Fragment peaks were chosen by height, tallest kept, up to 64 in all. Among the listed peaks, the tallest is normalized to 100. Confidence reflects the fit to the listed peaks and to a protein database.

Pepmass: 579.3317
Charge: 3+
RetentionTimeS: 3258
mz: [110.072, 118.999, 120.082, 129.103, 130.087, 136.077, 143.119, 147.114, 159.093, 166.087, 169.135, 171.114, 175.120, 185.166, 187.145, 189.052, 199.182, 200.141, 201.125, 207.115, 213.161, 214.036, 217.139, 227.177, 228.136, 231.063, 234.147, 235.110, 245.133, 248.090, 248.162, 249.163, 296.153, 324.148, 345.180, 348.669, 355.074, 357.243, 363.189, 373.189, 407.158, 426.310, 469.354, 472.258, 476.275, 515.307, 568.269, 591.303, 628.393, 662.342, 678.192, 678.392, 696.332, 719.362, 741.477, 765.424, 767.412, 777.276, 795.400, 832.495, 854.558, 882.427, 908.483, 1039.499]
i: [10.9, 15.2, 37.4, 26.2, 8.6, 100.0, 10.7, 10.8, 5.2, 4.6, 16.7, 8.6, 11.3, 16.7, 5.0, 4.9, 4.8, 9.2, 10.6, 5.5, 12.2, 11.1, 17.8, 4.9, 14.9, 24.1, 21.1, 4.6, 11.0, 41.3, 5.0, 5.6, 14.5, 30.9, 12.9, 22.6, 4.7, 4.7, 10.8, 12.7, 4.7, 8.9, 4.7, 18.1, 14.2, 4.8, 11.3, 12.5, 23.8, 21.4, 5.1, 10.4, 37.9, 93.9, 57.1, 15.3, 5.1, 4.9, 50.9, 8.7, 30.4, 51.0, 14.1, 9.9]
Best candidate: LMAKALLLYGADIESK, confident, 99%
Modifications: none
Explained intensity: 52%
Neutral mass: 1734.973 Da
Annotation:
129.103,y1-H2O
130.087,y1-NH3
136.077,Imm-Y
147.114,y1
199.182,int(LL-CO)
200.141,int(AK)
217.139,a2
227.177,int(LL)
234.147,y2
245.133,b2
296.153,y5(2+)
345.180,y3-H2O
363.189,y3
407.158,int(YGAD)
426.310,int(KALL)
476.275,y4
515.307,b5
591.303,y5
628.393,b6
662.342,y6
678.392,b13-H2O(2+)
719.362,y7
741.477,b7
854.558,b8
882.427,y8

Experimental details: The sample originates from Homo sapiens. Digestion enzyme: trypsin. Fragment ions were generated by HCD.